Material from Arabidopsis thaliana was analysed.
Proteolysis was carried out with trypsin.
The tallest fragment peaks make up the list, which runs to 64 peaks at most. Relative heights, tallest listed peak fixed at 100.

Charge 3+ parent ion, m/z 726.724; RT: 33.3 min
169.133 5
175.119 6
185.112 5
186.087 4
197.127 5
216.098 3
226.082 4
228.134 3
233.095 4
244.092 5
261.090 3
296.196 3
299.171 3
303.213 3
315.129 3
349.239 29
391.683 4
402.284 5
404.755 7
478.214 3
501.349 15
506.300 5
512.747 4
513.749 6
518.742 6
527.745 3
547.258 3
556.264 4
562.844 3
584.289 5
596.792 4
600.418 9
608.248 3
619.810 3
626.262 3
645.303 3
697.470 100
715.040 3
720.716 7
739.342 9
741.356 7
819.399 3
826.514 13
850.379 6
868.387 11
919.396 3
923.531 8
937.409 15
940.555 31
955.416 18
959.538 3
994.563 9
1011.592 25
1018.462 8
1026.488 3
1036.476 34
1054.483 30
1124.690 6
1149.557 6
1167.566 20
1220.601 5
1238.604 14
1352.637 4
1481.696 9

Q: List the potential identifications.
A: EMLDHLESVLANEPVVVKR
Certainty: very high, 99%

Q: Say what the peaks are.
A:
175.119,y1
303.213,y2
402.284,y3
501.349,y4
600.418,y5
697.470,y6
349.239,y6++
826.514,y7
940.555,y8
1011.592,y9
506.300,y9++
1124.690,y10
562.844,y10++
959.538,y17++
261.090,b2
626.262,b5
739.342,b6
868.387,b7
955.416,b8
478.214,b8++
1054.483,b9
527.745,b9++
1167.566,b10
584.289,b10++
1238.604,b11
619.810,b11++
1352.637,b12
1481.696,b13
741.356,b13++
404.755,y7-H2O++
923.531,y8-NH3
994.563,y9-NH3
608.248,b5-H2O
850.379,b7-H2O
937.409,b8-H2O
1036.476,b9-H2O
518.742,b9-H2O++
1149.557,b10-H2O
1220.601,b11-H2O
233.095,a2
1026.488,a9
720.716,precursor-H2O+++
169.133,int. PV-CO
186.087,int. AN
197.127,int. PV
216.098,int. NE-CO
226.082,int. NE-H2O
244.092,int. NE
296.196,int. PVV
299.171,int. LAN
315.129,int. ANE

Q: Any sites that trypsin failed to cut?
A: Total missed: 1 (after K18).

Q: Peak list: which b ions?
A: b2, b5, b6, b7, b8, b9, b10, b11, b12 and b13.

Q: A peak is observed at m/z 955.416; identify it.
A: The peak at m/z 955.416 comes from b8, that is, the first 8 residues (EMLDHLES), charge 1+.

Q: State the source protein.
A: Probable alpha,alpha-trehalose-phosphate synthase [UDP-forming] 8 (TPS8, Q0WUI9), residues 721 to 739; the same sequence is also encoded elsewhere (other genes: 3).